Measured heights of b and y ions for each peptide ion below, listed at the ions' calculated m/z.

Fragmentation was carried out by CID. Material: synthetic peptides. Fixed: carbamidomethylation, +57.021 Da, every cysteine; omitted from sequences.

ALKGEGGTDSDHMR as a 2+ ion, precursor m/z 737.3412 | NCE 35
306.159   2 "y2"
370.245   4 "b4"
443.218   39 "y3"
499.287   17 "b5"
516.236   1 "b11++"
556.309   4 "b6"
558.245   4 "y4"
581.233   9 "y11++"
584.765   2 "b12++"
613.330   2 "b7"
645.277   100 "y5"
650.285   4 "b13++"
701.823   9 "y13++"
714.378   16 "b8"
760.304   5 "y6"
829.405   16 "b9"
861.352   4 "y7"
916.437   2 "b10"
918.373   15 "y8"
975.395   51 "y9"
1031.464   30 "b11"
1104.438   11 "y10"
1161.459   59 "y11"
1168.523   2 "b12"
1289.554   2 "y12"
1299.563   5 "b13"

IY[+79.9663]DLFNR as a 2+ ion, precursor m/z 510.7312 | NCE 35
175.119   6 "y1"
289.162   22 "y2"
357.121   48 "b2"
436.230   63 "y3"
454.189   4 "y6++"
472.148   62 "b3"
549.314   30 "y4"
585.232   20 "b4"
664.341   100 "y5"
732.300   8 "b5"
846.343   3 "b6"
907.371   50 "y6"

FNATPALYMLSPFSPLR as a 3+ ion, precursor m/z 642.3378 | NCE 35
262.119   11 "b2"
288.203   2 "y2"
333.156   5 "b3"
358.708   20 "y6++"
385.256   6 "y3"
402.224   9 "y7++"
434.203   9 "b4"
472.288   9 "y4"
524.286   6 "y9++"
531.256   3 "b5"
602.293   6 "b6"
605.818   29 "y10++"
619.356   29 "y5"
662.360   3 "y11++"
715.377   11 "b7"
716.409   58 "y6"
746.405   60 "y13++"
796.929   31 "y14++"
803.441   17 "y7"
832.447   100 "y15++"
878.441   9 "b8"
889.469   9 "y16++"
916.525   8 "y8"
1009.481   8 "b9"
1047.566   3 "y9"
1122.565   6 "b10"
1209.597   3 "b11"

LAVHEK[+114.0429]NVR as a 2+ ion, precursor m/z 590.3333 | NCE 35
175.119   1 "y1"
185.128   2 "b2"
274.187   3 "y2"
275.653   1 "b5++"
388.230   7 "y3"
421.256   9 "b4"
448.738   100 "y6++"
453.743   1 "b7++"
498.273   56 "y7++"
533.791   32 "y8++"
550.298   10 "b5"
630.368   17 "y4"
759.411   38 "y5"
792.436   3 "b6"
896.470   17 "y6"
906.479   3 "b7"
995.538   3 "y7"
1005.548   5 "b8"

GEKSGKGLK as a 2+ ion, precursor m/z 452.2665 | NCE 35
147.113   9 "y1"
187.071   12 "b2"
315.166   7 "b3"
317.218   19 "y3"
359.235   77 "y7++"
379.214   5 "b8++"
402.198   19 "b4"
423.756   7 "y8++"
445.313   9 "y4"
502.335   21 "y5"
587.315   14 "b6"
589.367   100 "y6"
644.336   2 "b7"
717.462   21 "y7"
757.420   33 "b8"

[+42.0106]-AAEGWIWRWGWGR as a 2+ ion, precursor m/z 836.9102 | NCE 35
314.135   8 "b3"
371.156   14 "b4"
418.220   2 "y3"
475.241   8 "y4"
502.254   3 "y7++"
506.754   1 "b8++"
557.235   11 "b5"
558.796   6 "y8++"
628.304   2 "b10++"
651.836   6 "y9++"
661.320   23 "y5"
670.320   5 "b6"
680.346   100 "y10++"
721.344   2 "b11++"
744.868   6 "y11++"
749.854   7 "b12++"
780.386   10 "y12++"
817.422   7 "y6"
856.399   2 "b7"
1003.501   4 "y7"
1012.500   12 "b8"
1116.585   2 "y8"
1198.579   4 "b9"
1255.601   4 "b10"
1441.680   2 "b11"
1498.702   6 "b12"

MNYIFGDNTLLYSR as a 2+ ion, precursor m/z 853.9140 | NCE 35
246.091   3 "b2"
262.151   6 "y2"
409.154   29 "b3"
425.214   21 "y3"
522.238   15 "b4"
538.298   27 "y4"
593.299   2 "y10++"
649.841   1 "y11++"
651.382   9 "y5"
669.307   15 "b5"
726.328   3 "b6"
731.372   13 "y12++"
752.430   5 "y6"
788.394   3 "y13++"
841.355   7 "b7"
866.473   8 "y7"
955.398   2 "b8"
981.500   8 "y8"
1038.521   67 "y9"
1056.446   4 "b9"
1169.530   9 "b10"
1185.590   100 "y10"
1282.614   12 "b11"
1298.674   22 "y11"
1445.677   12 "b12"
1461.737   6 "y12"
1532.709   2 "b13"

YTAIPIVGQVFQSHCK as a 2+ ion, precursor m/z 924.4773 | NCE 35
307.143   1 "y2"
336.155   5 "b3"
444.202   1 "y3"
449.239   6 "b4"
531.234   5 "y4"
546.292   2 "b5"
659.293   4 "y5"
700.361   62 "y12++"
756.903   11 "y13++"
758.445   4 "b7"
792.422   7 "y14++"
806.361   9 "y6"
815.466   3 "b8"
842.946   2 "y15++"
851.424   3 "b15++"
905.430   7 "y7"
943.525   2 "b9"
1033.488   4 "y8"
1042.593   3 "b10"
1090.510   27 "y9"
1189.578   13 "y10"
1302.662   3 "y11"
1317.720   3 "b12"
1399.715   100 "y12"
1541.811   2 "b14"

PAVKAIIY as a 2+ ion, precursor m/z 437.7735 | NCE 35
169.097   11 "b2"
182.081   52 "y1"
268.166   6 "b3"
290.694   3 "b6++"
295.165   18 "y2"
347.237   70 "b7++"
389.247   6 "y7++"
396.261   6 "b4"
467.298   4 "b5"
580.382   34 "b6"
607.381   7 "y5"
693.466   100 "b7"
706.450   28 "y6"
777.487   11 "y7"

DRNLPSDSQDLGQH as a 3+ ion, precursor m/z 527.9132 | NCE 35
156.077   3 "y1"
227.624   2 "y4++"
272.135   1 "b2"
284.135   3 "y2"
285.138   2 "y5++"
298.661   7 "b5++"
341.157   57 "y3"
342.177   14 "b6++"
349.167   5 "y6++"
386.178   3 "b3"
392.683   20 "y7++"
399.691   12 "b7++"
443.207   37 "b8++"
450.196   12 "y8++"
454.241   35 "y4"
499.262   68 "b4"
507.236   35 "b9++"
542.239   41 "y10++"
564.749   47 "b10++"
569.268   57 "y5"
596.315   3 "b5"
598.781   7 "y11++"
621.291   100 "b11++"
649.802   8 "b12++"
655.802   5 "y12++"
683.347   13 "b6"
697.326   24 "y6"
713.831   10 "b13++"
733.853   8 "y13++"
784.358   11 "y7"
798.374   13 "b7"
885.406   4 "b8"
899.385   3 "y8"
986.417   3 "y9"
1128.492   2 "b10"

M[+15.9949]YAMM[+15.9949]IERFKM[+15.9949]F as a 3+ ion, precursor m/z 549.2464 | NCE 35
166.086   5 "y1"
311.106   9 "b2"
313.122   5 "y2"
372.697   2 "y5++"
382.143   9 "b3"
437.218   5 "y6++"
493.760   7 "y7++"
513.184   7 "b4"
567.278   9 "y8++"
632.798   51 "y9++"
667.309   5 "b10++"
668.317   100 "y10++"
740.826   2 "b11++"
749.848   9 "y11++"

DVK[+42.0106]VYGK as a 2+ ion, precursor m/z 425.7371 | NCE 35
204.134   7 "y2"
215.103   23 "b2"
318.689   12 "y5++"
367.198   18 "y3"
368.224   6 "y6++"
385.208   20 "b3"
466.266   28 "y4"
484.277   9 "b4"
636.372   100 "y5"
647.340   6 "b5"
704.361   2 "b6"